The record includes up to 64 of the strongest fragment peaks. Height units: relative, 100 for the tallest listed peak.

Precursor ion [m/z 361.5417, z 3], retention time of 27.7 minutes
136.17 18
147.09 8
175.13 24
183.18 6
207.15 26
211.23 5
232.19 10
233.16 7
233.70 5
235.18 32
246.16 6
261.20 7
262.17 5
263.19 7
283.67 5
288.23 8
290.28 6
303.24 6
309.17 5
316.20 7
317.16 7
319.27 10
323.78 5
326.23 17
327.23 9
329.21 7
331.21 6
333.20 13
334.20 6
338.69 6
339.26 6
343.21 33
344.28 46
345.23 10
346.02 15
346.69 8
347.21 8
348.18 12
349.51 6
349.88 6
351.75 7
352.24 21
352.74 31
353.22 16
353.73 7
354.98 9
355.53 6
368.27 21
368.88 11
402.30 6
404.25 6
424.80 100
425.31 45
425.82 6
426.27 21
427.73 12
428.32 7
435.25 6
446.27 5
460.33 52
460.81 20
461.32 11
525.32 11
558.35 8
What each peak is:
mz,ion
424.80,y7(2+)
460.33,y8(2+)
235.18,b2
207.15,a2
175.13,y1
352.24,y2-NH3
426.27,y3
368.27,y6(2+)
136.17,Imm-Y
348.18,b3
525.32,y4
558.35,b5
263.19,y4(2+)
Top hit: YALPLVGH(+57.02)R (75%); alternatively none of these (25%)
Neutral mass: 1081.603 Da

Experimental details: Origin (species): Homo sapiens. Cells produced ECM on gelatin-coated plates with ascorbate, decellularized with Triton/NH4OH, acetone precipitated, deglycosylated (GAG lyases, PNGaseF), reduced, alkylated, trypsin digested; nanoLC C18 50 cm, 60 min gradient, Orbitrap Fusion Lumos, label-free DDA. Sample conditions: strain: primary aortic vascular smooth muscle cells; material: decellularized extracellular matrix; genotype: control; cell state: replicatively senescent (late passage). The enzyme used for digestion was trypsin. Data were collected on Orbitrap Fusion Lumos. Fragment m/z values are accurate only to about 0.5.